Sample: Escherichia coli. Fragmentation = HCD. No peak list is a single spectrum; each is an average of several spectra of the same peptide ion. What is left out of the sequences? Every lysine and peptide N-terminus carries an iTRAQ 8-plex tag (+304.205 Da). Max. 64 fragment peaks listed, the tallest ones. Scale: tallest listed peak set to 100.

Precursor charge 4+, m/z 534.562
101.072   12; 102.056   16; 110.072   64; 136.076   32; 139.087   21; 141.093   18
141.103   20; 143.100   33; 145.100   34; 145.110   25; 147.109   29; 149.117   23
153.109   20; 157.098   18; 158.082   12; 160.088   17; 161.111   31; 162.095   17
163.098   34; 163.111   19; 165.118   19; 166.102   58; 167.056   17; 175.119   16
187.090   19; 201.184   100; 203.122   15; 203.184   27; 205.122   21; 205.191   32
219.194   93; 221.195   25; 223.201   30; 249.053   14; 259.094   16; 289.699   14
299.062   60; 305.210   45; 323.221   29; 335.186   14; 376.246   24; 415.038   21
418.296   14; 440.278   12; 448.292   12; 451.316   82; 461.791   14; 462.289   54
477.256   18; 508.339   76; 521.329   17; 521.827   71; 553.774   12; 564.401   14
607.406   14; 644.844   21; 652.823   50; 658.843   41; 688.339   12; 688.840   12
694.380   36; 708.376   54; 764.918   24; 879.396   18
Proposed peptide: GN(+0.98)ASEDARPIVLVGK
Match confidence: very high
PTMs: deamidation on N2; Share of listed intensity explained: 21%; Bonds covered: 8 of 14; Source protein: Cytosol aminopeptidase (pepA, P68767); Position in protein: 256-270; Protein's organism: Escherichia coli
Fragment ions:
ion	m/z
imm E	102.056
whole tag	305.210
y(1)+	451.316
b(2)+	477.256
y(2)+	508.339
b(8)++	553.774
y(3)+	607.406
b(10)++	658.843
b(11)++	708.376
b(12)++	764.918
b(6)+	879.396